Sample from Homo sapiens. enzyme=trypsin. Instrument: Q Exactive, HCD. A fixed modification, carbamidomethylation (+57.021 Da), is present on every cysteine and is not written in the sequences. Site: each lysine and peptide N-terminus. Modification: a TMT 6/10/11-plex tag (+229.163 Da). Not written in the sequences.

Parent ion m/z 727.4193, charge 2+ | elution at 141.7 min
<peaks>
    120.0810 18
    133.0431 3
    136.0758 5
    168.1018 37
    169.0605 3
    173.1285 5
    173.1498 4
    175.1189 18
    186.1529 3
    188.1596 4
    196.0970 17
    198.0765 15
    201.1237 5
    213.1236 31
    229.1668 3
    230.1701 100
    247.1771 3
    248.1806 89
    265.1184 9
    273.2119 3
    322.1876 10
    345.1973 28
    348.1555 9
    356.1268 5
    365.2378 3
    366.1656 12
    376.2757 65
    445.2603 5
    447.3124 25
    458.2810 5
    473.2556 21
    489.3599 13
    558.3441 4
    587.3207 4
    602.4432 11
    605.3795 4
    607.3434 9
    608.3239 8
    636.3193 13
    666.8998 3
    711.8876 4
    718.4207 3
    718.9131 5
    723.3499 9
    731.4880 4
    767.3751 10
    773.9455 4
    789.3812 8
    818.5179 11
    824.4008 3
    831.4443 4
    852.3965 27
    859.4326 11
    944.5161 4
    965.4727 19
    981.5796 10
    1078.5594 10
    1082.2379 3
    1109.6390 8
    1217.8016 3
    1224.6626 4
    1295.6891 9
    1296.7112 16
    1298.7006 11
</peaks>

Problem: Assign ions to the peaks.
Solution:
376.28 y1
489.36 y2
602.44 y3
731.49 y4
818.52 y5
981.58 y6
1109.64 y7
345.20 b1
473.26 b2
636.32 b3
723.35 b4
852.40 b5
965.47 b6
1078.56 b7
445.26 a2
608.32 a3
824.40 a5
136.08 imm. Y
230.17 tag ion

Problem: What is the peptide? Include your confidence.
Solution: {"DQYSELLK": "99%"}